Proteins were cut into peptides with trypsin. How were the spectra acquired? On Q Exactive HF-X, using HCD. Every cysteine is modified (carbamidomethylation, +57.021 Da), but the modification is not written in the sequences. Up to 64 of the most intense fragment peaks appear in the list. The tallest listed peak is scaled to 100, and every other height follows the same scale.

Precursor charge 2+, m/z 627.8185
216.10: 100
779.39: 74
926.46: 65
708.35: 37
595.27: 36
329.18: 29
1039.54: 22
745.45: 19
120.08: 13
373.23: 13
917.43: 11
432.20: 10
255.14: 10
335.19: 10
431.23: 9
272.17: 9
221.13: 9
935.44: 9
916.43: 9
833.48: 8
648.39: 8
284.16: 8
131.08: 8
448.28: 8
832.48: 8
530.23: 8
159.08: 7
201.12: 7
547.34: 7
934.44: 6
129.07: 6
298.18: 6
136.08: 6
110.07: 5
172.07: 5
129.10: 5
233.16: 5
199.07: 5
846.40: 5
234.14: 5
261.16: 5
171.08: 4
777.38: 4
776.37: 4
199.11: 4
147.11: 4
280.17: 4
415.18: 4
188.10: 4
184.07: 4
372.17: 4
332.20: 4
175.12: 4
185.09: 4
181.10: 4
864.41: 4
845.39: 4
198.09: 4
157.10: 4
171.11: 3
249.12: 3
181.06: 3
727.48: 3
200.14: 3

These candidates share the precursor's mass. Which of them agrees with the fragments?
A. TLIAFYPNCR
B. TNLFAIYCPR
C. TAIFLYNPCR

Candidate B.

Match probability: 99%
Ions assigned: 120.08: imm. F; 136.08: imm. Y; 175.12: y(1)+; 188.10: a(2)+; 198.09: b(2)-H2O+; 199.07: b(2)-NH3+; 216.10: b(2)+; 233.16: int. LF-CO; 255.14: y(2)-NH3+; 261.16: int. LF; 272.17: y(2)+; 329.18: b(3)+; 332.20: int. LFA; 415.18: y(3)-NH3+; 432.20: y(3)+; 595.27: y(4)+; 708.35: y(5)+; 779.39: y(6)+; 926.46: y(7)+; 1039.54: y(8)+
Another precursor seems to contribute: SAAYHVFSALSPTVLTSK, 3+, precursor 627.00. Ions: 147.11: y(1)+; 159.08: b(2)+; 234.14: y(2)+; 335.19: y(3)+; 448.28: y(4)+; 547.34: y(5)+; 648.39: y(6)+; 745.45: y(7)+; 776.37: b(7)+; 832.48: y(8)+; 934.44: b(9)+